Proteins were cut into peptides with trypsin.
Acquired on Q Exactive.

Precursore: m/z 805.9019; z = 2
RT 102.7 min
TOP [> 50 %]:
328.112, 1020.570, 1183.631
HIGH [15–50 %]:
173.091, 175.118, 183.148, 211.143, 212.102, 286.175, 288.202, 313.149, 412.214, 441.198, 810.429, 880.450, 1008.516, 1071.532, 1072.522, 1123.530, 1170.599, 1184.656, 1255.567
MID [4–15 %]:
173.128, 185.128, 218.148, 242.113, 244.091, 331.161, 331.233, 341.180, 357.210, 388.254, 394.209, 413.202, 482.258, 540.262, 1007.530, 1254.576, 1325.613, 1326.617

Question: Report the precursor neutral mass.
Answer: First m/z − 1.00728, then × 2: 1609.789 Da.

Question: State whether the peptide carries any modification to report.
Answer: No modification to report.

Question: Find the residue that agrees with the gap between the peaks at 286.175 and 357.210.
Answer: A difference of 71.035 is observed; it matches alanine (A), residue mass 71.037.

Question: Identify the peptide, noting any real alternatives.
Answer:
1. TALAMDQYSNDLLR (confidence 0.90)

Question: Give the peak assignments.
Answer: 175.118: y1, 288.202: y2, 880.450: y7, 1008.516: y8, 1123.530: y9, 1254.576: y10, 1325.613: y11, 173.091: b2, 286.175: b3, 357.210: b4, 1326.617: y11 isotope

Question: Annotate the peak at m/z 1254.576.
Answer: m/z 1254.576 is due to y10, that is, the last 10 residues (MDQYSNDLLR), charge 1+.